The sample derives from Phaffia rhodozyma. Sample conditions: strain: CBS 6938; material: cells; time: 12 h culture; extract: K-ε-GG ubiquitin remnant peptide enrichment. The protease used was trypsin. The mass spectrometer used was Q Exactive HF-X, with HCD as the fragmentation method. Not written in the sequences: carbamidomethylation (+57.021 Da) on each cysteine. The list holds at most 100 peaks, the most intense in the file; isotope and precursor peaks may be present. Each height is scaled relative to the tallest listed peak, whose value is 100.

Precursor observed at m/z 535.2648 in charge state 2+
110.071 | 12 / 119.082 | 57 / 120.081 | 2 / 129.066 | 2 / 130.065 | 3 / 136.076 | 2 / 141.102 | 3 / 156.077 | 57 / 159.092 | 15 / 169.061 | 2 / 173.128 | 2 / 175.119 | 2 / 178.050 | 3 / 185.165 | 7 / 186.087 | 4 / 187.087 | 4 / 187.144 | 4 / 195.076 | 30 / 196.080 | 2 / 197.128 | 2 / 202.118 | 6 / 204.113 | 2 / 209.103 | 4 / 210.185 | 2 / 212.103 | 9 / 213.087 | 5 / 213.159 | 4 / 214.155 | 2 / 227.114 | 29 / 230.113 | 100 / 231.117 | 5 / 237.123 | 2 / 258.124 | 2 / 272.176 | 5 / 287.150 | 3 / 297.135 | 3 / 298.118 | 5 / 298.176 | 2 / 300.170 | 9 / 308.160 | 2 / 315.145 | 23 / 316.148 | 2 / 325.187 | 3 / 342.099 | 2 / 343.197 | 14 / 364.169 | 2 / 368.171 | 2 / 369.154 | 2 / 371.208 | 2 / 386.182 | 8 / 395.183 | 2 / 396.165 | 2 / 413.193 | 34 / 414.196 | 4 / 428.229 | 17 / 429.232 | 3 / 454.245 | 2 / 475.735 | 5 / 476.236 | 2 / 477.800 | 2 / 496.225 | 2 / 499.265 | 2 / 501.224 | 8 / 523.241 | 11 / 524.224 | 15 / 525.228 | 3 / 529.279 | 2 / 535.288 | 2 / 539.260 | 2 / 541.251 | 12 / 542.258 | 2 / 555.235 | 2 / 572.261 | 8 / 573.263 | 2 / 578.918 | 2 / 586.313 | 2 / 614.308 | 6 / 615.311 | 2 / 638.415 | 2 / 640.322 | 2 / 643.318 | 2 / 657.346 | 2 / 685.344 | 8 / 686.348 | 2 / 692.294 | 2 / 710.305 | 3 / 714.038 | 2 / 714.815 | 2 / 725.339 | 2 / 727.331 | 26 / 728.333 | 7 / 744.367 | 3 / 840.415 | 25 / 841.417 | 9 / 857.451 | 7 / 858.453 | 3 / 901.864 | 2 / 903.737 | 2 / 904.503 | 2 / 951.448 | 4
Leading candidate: TQLWQWAH
Estimated confidence: 0.99
Mods: none
Chemical formula: C51H68N14O12
Mass error: +0.9 ppm
Intensity explained: 69%
Cleavages seen: 6 of 7
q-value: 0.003
Measured neutral mass: 1068.515 Da
Matched peaks: 110.071 -> imm(H), 156.077 -> y1, 159.092 -> imm(W), 202.118 -> a2, 209.103 -> y2-H2O, 212.103 -> b2-H2O, 213.087 -> b2-NH3, 227.114 -> y2, 230.113 -> b2, 231.117 -> b2 M+1, 258.124 -> int. WA, 272.176 -> int. LW-CO, 287.150 -> int. WQ-CO, 300.170 -> int. LW, 315.145 -> int. WQ, 316.148 -> int. WQ M+1, 325.187 -> b3-H2O, 343.197 -> b3, 364.169 -> y5^2, 386.182 -> int. QWA, 395.183 -> y3-H2O, 413.193 -> y3, 414.196 -> y3 M+1, 428.229 -> int. QLW, 429.232 -> int. QLW M+1, 501.224 -> int. WQW, 523.241 -> y4-H2O, 524.224 -> y4-NH3, 525.228 -> y4-NH3 M+1, 529.279 -> b4, 541.251 -> y4, 542.258 -> y4 M+1, 572.261 -> int. WQWA, 573.263 -> int. WQWA M+1, 614.308 -> int. LWQW, 615.311 -> int. LWQW M+1, 710.305 -> y5-NH3, 727.331 -> y5, 728.333 -> y5 M+1, 840.415 -> y6, 841.417 -> y6 M+1, 951.448 -> y7-NH3